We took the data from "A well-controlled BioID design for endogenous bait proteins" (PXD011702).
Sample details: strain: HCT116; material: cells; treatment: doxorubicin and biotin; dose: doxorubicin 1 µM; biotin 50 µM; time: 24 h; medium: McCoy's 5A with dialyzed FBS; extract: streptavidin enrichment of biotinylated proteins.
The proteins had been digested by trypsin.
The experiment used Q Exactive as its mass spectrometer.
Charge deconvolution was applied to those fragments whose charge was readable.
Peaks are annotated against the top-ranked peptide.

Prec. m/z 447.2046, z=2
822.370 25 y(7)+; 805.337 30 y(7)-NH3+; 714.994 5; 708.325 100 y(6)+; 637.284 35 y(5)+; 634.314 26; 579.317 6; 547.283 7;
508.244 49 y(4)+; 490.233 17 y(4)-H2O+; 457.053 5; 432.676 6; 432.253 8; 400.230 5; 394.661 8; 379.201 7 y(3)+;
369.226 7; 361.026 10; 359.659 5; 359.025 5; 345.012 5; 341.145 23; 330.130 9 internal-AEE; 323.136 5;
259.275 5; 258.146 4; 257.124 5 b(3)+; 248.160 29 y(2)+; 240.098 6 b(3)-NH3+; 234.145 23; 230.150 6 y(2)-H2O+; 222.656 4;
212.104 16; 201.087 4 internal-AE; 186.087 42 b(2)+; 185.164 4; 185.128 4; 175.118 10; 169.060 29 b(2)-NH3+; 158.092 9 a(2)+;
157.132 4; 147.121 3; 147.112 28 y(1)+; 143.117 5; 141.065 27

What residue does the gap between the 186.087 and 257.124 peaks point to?
The spacing of 71.037 matches alanine (A), whose residue mass is 71.037.

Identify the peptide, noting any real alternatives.
ANAEEMTK (high, 99%)

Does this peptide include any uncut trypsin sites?
The peptide contains none.

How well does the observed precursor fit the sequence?
Theoretical m/z 447.2053; mass error -1.5 ppm.

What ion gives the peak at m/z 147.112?
m/z 147.112 is labelled y(1)+, which refers to the last residue (K), charge 1+.

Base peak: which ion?
Ion y(6)+ is the peak at m/z 708.325: the last 6 residues (AEEMTK), charge 1+.